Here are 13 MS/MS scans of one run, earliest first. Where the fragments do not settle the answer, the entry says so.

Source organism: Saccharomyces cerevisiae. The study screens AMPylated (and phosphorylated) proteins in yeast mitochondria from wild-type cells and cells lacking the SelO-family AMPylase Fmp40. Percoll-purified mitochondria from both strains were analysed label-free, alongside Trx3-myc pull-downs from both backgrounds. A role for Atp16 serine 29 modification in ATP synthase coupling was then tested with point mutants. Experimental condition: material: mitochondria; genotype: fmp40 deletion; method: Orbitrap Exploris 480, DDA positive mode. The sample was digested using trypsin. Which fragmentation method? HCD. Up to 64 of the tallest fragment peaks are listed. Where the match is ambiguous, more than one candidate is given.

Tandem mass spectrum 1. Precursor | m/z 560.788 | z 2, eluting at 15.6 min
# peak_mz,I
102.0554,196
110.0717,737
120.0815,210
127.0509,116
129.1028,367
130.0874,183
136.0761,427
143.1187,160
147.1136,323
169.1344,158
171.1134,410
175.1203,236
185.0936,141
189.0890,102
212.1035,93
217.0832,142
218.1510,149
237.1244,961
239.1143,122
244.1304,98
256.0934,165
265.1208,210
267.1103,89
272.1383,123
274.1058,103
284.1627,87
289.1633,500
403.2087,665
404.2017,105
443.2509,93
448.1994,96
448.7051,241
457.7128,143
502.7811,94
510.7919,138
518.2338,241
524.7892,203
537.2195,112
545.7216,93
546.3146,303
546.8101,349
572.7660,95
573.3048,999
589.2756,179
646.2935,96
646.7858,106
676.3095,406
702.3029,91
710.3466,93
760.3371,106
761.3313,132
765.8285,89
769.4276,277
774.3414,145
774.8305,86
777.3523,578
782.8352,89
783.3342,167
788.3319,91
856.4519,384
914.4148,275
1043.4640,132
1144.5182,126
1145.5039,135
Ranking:
* TYSPVPNTGGK	90%
Explained intensity: 27% | Backbone bonds with an ion: 4 of 10 | Measured neutral mass: 1119.561 Da | Residues whose order the peaks leave open: T1-Y2, P4-V5, P6-G10
Annotated peaks:
mz,ion
129.1028,y1-H2O
130.0874,y1-NH3
136.0761,Y immonium
147.1136,y1
237.1244,a2
244.1304,y3-NH3
265.1208,b2
284.1627,int. SPV
573.3048,y6
769.4276,y8

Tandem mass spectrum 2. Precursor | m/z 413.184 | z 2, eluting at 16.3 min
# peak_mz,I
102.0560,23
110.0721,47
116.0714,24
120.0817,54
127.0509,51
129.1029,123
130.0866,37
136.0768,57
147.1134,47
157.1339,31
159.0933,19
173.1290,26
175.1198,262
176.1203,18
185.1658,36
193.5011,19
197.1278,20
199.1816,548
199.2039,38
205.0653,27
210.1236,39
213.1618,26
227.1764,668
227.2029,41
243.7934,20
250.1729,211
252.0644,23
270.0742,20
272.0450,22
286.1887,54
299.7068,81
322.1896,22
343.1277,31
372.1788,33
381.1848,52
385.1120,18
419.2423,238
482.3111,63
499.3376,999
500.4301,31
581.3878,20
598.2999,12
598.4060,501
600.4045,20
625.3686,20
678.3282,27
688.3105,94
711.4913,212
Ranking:
* M[Oxidation]GSDPFR	90%
Explained intensity: 14% | Backbone bonds with an ion: 5 of 6 | Measured neutral mass: 824.353 Da | Residues whose order the peaks leave open: S3-D4
Annotated peaks:
mz,ion
120.0817,F immonium
175.1198,y1
205.0653,b2
322.1896,y2
343.1277,b4-CH4SO
381.1848,prec-CH4SO++
419.2423,y3
678.3282,y6

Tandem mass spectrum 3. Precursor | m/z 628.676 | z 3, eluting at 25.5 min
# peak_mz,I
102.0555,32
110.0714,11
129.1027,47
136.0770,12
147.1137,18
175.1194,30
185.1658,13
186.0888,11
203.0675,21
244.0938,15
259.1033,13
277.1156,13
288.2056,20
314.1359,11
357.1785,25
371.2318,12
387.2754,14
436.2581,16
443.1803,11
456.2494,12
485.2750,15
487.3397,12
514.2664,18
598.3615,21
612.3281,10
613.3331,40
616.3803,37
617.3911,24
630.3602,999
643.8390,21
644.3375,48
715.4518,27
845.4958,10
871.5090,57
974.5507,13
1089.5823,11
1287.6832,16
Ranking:
* LNKEIPTDEEVEAIRK	90%
Explained intensity: 14% | Backbone bonds with an ion: 7 of 15 | Measured neutral mass: 1883.006 Da | Residues whose order the peaks leave open: L1-E4, P6-D8, A13-R15
Annotated peaks:
mz,ion
102.0555,E immonium
129.1027,y1-H2O
147.1137,y1
456.2494,b8++
485.2750,b4
487.3397,y4
598.3615,b5
616.3803,y5
643.8390,y11++
715.4518,y6

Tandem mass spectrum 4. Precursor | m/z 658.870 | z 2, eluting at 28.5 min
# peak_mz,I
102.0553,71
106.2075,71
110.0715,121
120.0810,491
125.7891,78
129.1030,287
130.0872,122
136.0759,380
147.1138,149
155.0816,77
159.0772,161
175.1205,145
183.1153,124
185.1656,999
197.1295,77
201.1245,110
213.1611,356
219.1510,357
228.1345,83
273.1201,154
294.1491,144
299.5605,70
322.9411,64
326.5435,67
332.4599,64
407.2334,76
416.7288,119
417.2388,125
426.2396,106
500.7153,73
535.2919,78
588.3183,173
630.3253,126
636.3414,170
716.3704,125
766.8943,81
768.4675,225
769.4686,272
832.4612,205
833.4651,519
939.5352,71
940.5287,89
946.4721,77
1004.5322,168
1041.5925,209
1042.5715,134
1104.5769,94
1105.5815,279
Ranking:
* IVTGNPVTQIM[Oxidation]K	99%
Explained intensity: 37% | Backbone bonds with an ion: 7 of 11 | Measured neutral mass: 1315.725 Da | Residues whose order the peaks leave open: I1-V2, T3-N5, P6-V7
Annotated peaks:
mz,ion
129.1030,y1-H2O
130.0872,y1-NH3
147.1138,y1
185.1656,a2
213.1611,b2
273.1201,int. TGN
294.1491,y2
407.2334,y3
535.2919,y4
636.3414,y5
768.4675,y7-CH4SO
832.4612,y7
939.5352,y9-CH4SO
1104.5769,y10

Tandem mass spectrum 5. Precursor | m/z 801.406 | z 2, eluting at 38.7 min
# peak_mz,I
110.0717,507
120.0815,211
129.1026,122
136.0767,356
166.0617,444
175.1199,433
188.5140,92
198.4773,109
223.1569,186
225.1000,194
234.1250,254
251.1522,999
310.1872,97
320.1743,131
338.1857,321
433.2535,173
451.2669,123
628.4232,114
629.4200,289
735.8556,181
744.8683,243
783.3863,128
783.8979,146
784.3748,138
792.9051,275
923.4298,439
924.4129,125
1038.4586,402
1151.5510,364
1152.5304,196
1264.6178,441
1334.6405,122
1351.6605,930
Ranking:
* LHSLLDNEETFQR	99%
Explained intensity: 73% | Backbone bonds with an ion: 7 of 12 | Measured neutral mass: 1600.797 Da | Residues whose order the peaks leave open: N7-Q12
Annotated peaks:
mz,ion
110.0717,H immonium
120.0815,F immonium
175.1199,y1
223.1569,a2
225.1000,int. HS
251.1522,b2
310.1872,a3
320.1743,b3-H2O
338.1857,b3
433.2535,b4-H2O
451.2669,b4
735.8556,y12-H2O++
744.8683,y12++
792.9051,prec-NH3++
923.4298,y7
1038.4586,y8
1151.5510,y9
1264.6178,y10
1334.6405,y11-NH3
1351.6605,y11

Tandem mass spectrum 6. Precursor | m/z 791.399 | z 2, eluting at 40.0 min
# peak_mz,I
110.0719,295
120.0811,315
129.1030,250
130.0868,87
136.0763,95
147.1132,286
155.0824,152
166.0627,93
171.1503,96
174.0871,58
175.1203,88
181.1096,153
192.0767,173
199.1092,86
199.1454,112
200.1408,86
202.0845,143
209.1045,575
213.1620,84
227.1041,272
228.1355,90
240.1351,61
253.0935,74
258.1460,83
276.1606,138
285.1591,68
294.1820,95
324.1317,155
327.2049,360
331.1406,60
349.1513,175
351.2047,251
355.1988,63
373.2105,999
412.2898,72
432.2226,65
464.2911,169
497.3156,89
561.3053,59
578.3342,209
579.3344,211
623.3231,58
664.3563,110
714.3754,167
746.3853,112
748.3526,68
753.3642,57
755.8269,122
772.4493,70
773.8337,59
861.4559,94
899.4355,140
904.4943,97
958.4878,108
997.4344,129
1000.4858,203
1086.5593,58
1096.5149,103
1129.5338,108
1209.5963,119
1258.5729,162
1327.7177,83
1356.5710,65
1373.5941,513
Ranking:
* NSFFKEDEVIPEK	99%
Explained intensity: 33% | Backbone bonds with an ion: 10 of 12 | Measured neutral mass: 1580.783 Da | Residues whose order the peaks leave open: N1-S2, D7-E8
Annotated peaks:
mz,ion
120.0811,F immonium
129.1030,y1-H2O
130.0868,y1-NH3
147.1132,y1
174.0871,a2
202.0845,b2
258.1460,y2-H2O
276.1606,y2
331.1406,b3-H2O
349.1513,b3
355.1988,y3-H2O
373.2105,y3
753.3642,b6
958.4878,y8
997.4344,b8
1086.5593,y9
1096.5149,b9
1209.5963,b10

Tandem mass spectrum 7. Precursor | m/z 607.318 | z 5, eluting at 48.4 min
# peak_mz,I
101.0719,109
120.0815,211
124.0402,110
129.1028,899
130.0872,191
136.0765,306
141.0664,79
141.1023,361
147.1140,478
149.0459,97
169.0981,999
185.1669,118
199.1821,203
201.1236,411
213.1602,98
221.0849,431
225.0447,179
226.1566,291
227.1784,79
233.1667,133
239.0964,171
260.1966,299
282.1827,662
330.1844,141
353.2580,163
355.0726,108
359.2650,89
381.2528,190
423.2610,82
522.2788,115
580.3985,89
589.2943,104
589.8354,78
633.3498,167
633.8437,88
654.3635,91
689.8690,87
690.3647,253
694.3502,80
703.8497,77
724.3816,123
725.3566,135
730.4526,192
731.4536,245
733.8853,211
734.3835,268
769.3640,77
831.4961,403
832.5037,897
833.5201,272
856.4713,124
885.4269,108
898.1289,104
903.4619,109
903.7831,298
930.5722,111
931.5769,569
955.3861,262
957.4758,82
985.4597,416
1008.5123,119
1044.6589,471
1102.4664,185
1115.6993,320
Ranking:
* VPKPLEDLKNEDSTSNSEDRIELYLK	90%
Explained intensity: 25% | Backbone bonds with an ion: 10 of 25 | Measured neutral mass: 3031.554 Da | Residues whose order the peaks leave open: V1-K3, P4-E11, S13-T14, E18-L23
Annotated peaks:
mz,ion
129.1028,y1-H2O
130.0872,y1-NH3
136.0765,Y immonium
147.1140,y1
260.1966,y2
423.2610,y3
589.8354,y9++
633.3498,y10++
689.8690,b12++
690.3647,y11++
724.3816,b13-H2O++
725.3566,y12-NH3++
733.8853,y12++
734.3835,y12++ 13C
885.4269,y15++
903.4619,y23+++

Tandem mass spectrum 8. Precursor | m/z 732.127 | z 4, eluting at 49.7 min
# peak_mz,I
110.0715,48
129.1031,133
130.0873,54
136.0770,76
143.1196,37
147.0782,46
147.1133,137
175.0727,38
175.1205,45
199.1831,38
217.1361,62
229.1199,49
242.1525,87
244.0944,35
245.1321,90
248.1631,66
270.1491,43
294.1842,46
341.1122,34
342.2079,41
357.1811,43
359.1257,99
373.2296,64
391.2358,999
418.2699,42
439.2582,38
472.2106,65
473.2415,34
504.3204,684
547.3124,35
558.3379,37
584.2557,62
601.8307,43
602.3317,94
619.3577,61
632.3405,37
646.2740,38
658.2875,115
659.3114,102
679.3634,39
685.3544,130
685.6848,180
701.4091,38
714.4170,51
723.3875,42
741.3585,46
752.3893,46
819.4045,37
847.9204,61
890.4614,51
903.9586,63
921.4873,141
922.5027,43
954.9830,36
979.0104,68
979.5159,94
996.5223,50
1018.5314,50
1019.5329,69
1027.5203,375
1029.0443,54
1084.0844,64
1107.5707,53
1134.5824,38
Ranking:
* SSIDDAGIIPDGTINERPNHYIEGITK	90%
Explained intensity: 36% | Backbone bonds with an ion: 9 of 26 | Measured neutral mass: 2924.479 Da | Residues whose order the peaks leave open: I3-G7, G12-I22, G24-I25
Annotated peaks:
mz,ion
110.0715,H immonium
129.1031,y1-H2O
130.0873,y1-NH3
136.0770,Y immonium
147.0782,a2
147.1133,y1
175.0727,b2
242.1525,int. AGI
244.0944,int. DAG
248.1631,y2
270.1491,b3-H2O
357.1811,int. INE
359.1257,int. DDAG
418.2699,y4
439.2582,int. IIPD
547.3124,y5
646.2740,b7
685.3544,y18+++
685.6848,y18+++ 13C
921.4873,y16++
979.0104,y17++
979.5159,y17++ 13C
1018.5314,y18-H2O++
1027.5203,y18++

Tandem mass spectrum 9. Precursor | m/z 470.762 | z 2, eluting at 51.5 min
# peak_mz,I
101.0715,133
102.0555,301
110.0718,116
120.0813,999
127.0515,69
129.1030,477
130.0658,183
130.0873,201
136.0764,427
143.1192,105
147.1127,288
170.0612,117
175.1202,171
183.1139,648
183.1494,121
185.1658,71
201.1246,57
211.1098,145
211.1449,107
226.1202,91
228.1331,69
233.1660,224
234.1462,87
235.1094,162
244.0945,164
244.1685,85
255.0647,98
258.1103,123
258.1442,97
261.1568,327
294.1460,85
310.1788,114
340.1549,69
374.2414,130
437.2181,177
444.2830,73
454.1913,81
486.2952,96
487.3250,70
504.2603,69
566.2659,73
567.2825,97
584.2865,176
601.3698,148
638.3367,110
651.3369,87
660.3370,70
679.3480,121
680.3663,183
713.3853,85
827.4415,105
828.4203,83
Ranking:
* [Gln->pyro-Glu]-QVENLLNK	99%
Explained intensity: 40% | Backbone bonds with an ion: 6 of 7 | Measured neutral mass: 939.509 Da | Residues whose order the peaks leave open: Q1-V2
Annotated peaks:
mz,ion
101.0715,Q immonium
102.0555,E immonium
129.1030,y1-H2O
130.0873,y1-NH3
147.1127,y1
183.1139,a2
211.1098,b2
244.1685,y4++
261.1568,y2
340.1549,b3
374.2414,y3
454.1913,b4
487.3250,y4
567.2825,b5
601.3698,y5
680.3663,b6
713.3853,y6-NH3

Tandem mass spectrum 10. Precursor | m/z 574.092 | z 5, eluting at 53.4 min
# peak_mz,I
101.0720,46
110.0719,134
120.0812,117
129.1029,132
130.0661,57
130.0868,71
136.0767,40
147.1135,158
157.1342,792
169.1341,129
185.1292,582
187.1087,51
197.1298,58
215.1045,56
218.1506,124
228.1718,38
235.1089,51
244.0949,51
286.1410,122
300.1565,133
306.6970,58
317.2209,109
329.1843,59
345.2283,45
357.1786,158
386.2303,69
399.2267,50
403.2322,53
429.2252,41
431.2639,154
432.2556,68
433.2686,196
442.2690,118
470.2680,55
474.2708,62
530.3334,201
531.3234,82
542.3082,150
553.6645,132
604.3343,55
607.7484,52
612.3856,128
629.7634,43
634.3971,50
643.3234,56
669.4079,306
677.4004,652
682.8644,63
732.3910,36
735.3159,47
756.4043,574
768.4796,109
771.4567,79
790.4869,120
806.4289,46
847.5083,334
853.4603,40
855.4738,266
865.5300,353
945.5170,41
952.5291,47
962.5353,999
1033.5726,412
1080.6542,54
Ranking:
* LVADRNTHDEEFLIHEWSVTAAGQK	60%
Measured neutral mass: 2865.424 Da
Annotated peaks:
mz,ion
101.0720,Q immonium
110.0719,H immonium
120.0812,F immonium
129.1029,y1-H2O
130.0868,y1-NH3
147.1135,y1
329.1843,y7-NH3++
399.2267,b4
403.2322,y4
474.2708,y5

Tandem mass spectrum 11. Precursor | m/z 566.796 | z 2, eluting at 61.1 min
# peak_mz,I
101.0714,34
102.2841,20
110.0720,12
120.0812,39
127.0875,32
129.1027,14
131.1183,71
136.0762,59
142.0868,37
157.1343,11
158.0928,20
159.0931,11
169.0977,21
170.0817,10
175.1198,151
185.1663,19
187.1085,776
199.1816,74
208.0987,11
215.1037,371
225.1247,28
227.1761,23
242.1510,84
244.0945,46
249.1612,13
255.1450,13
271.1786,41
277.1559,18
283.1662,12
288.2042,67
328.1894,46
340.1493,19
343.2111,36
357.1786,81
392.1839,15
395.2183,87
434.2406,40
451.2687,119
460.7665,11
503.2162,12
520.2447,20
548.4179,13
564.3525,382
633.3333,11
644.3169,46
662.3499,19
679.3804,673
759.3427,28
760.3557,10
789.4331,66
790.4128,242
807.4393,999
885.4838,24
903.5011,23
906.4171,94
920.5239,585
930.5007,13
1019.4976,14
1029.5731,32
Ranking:
* IIFDWDAPR	90%
Explained intensity: 9% | Backbone bonds with an ion: 6 of 8 | Measured neutral mass: 1131.577 Da | Residues whose order the peaks leave open: W5-D6, A7-P8
Annotated peaks:
mz,ion
120.0812,F immonium
158.0928,y1-NH3
159.0931,W immonium
175.1198,y1
199.1816,a2
227.1761,b2
255.1450,y2-NH3
343.2111,y3
644.3169,y5
759.3427,y6
906.4171,y7
1019.4976,y8

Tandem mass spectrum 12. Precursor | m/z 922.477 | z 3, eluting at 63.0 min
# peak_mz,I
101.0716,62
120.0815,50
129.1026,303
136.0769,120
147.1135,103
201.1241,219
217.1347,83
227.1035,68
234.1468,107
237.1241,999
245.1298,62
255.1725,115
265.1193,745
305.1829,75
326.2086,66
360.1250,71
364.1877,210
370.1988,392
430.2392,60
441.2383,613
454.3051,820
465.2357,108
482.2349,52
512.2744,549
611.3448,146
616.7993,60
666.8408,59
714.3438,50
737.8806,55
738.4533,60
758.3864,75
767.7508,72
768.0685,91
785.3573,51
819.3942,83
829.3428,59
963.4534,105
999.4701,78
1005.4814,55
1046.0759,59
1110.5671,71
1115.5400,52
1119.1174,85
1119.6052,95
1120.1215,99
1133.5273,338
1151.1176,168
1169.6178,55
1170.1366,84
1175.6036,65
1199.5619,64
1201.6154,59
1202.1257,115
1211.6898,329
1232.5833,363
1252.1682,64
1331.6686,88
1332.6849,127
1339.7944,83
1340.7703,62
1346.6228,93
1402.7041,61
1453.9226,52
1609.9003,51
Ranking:
* TYVTPDM[Oxidation]VNFELKPYVNANVPPLK	90%
Explained intensity: 48% | Backbone bonds with an ion: 9 of 23 | Measured neutral mass: 2764.409 Da | Residues whose order the peaks leave open: P5-L12, P14-N17, A18-V20, P21-L23
Annotated peaks:
mz,ion
120.0815,F immonium
129.1026,y1-H2O
136.0769,Y immonium
147.1135,y1
201.1241,int. VT
237.1241,a2
265.1193,b2
360.1250,int. PDM[Oxidation]
364.1877,b3
454.3051,y4
465.2357,b4
738.4533,y7
1005.4814,b17-H2O++
1151.1176,y20++
1201.6154,y21++
1202.1257,y21++ 13C
1211.6898,y11
1332.6849,y23++
1339.7944,y12

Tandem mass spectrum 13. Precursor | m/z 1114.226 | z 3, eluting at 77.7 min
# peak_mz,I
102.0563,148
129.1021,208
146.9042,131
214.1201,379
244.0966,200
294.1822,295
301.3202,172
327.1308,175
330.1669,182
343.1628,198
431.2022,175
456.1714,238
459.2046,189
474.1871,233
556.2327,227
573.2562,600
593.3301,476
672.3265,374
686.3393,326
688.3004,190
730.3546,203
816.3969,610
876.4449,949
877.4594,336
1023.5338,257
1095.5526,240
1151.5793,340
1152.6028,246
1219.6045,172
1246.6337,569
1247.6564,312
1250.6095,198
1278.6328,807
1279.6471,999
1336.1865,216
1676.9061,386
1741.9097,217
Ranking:
* VNETEVLPGFEEQKPM[Oxidation]VFVGAFPADGIEFK	90%
Explained intensity: 55% | Backbone bonds with an ion: 10 of 29 | Measured neutral mass: 3339.656 Da | Residues whose order the peaks leave open: V1-N2, T4-E5, P8-V19, G20-A21, P23-D25, G26-E28, F29-K30
Annotated peaks:
mz,ion
102.0563,E immonium
129.1021,y1-H2O
214.1201,b2
294.1822,y2
330.1669,int. TEV
343.1628,b3
474.1871,int. NETE
556.2327,b5-NH3
573.2562,b5
593.3301,y5
672.3265,b6
688.3004,int. PGFEEQ
876.4449,y8
1023.5338,y9
1095.5526,b19++
1151.5793,y11
1246.6337,y23-CH4SO++
1278.6328,y23++